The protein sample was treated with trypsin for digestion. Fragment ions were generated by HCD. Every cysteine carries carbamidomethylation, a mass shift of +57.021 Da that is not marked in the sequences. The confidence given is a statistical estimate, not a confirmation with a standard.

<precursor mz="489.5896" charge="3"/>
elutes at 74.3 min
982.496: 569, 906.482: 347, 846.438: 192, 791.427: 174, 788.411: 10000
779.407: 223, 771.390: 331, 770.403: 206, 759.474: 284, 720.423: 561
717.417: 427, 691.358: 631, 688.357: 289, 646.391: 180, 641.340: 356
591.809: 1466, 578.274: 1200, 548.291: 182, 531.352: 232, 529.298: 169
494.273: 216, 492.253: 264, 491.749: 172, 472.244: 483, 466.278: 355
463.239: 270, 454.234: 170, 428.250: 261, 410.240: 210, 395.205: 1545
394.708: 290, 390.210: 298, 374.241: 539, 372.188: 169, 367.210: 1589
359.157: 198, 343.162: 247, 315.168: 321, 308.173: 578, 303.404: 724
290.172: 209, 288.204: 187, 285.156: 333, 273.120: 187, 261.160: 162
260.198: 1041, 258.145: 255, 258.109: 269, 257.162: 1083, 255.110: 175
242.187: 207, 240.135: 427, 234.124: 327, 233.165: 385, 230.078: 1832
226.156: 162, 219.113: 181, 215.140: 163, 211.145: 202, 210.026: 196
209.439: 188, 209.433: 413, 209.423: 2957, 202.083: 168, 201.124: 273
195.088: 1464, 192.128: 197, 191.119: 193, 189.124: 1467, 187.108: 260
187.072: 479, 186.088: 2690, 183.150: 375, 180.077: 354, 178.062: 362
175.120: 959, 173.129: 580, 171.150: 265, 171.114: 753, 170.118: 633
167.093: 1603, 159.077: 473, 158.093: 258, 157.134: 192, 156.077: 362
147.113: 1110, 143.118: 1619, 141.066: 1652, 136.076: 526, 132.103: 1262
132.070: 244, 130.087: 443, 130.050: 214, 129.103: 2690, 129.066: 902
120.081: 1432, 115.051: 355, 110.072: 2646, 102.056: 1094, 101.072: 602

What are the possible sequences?
GGAVSIGHPIGMSGAR (99%)

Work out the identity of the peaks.
788.411: y8, 186.088: b3, 110.072: immonium H, 395.205: internal SIGH, 591.809: y12^2, 578.274: y6, 257.162: a4, 175.120: y1, 691.358: y7, 308.173: internal IGH, 982.496: y10, 240.135: internal AVS-H2O, 641.340: y13^2, 115.051: b2, 285.156: b4, 771.390: y8-NH3, 315.168: internal GAVS, 390.210: y4, 394.708: y8^2, 463.239: y9^2, 158.093: a3, 258.145: internal AVS, 770.403: y8-H2O, 548.291: y11^2, 491.749: y10^2, 454.234: y9-H2O^2, 372.188: b5

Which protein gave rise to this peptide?
Acetyl-CoA acetyltransferase 1, isoform A (Acat1, Q9W3N9), residues 361 to 376.

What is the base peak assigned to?
The identity of the m/z 788.411 peak is y8: the last 8 residues (PIGMSGAR), charge 1+.

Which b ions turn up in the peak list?
b2, b3, b4 and b5.